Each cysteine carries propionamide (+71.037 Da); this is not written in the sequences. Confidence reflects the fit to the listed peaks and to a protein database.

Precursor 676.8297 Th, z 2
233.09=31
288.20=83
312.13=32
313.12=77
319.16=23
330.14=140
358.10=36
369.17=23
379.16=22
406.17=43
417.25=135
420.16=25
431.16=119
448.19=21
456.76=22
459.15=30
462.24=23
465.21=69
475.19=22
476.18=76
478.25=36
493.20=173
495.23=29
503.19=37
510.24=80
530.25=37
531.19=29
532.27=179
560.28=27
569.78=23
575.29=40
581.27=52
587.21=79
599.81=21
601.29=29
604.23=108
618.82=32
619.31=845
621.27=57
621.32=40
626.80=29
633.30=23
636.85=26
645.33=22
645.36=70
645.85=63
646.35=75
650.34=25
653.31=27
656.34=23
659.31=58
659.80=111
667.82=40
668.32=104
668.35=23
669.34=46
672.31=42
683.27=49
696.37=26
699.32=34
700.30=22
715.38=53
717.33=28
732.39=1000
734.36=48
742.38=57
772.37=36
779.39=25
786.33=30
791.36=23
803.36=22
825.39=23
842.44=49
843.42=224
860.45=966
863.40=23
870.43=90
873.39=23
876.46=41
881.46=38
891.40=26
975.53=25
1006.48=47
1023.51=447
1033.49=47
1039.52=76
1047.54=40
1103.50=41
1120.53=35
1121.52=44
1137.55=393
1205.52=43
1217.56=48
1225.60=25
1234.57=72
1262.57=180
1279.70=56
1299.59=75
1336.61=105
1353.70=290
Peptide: TNNYQLSDELR (near certain)
Modifications: none | Chemical formula: C56H89N17O22 | Theoretical neutral mass: 1351.6368 Da | Precursor error: +5.9 ppm | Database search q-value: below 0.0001 | Source protein: GRIP1-associated protein 1 (GRIPAP1, Q4V328) | Protein positions: 22-32 | Precursor neutral mass: 1351.645 Da
Assignments: y2 288.20; b3-H2O 312.13; b3-NH3 313.12; b3 330.14; internal-NYQ 406.17; y3 417.25; a4 465.21; b4-H2O 475.19; b4-NH3 476.18; b4 493.20; y4 532.27; y9-H2O^2 560.28; b5-NH3 604.23; y5 619.31; b5 621.27; precursor-H2O^2 667.82; precursor-NH3^2 668.32; b6-NH3 717.33; y6 732.39; b6 734.36; b7-H2O 803.36; y7-H2O 842.44; y7-NH3 843.42; y7 860.45; y8-NH3 1006.48; y8 1023.51; y9-NH3 1120.53; y9-NH3 M+1 1121.52; y9 1137.55; y10-NH3 1234.57

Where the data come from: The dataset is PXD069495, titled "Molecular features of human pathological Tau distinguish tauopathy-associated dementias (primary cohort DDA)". The sample under study is from Homo sapiens. Conditions of this sample: material: cerebral cortex; clinical group: chronic traumatic encephalopathy; extract: sarkosyl-insoluble fraction. Digestion of the proteins employed trypsin. Run on timsTOF Pro.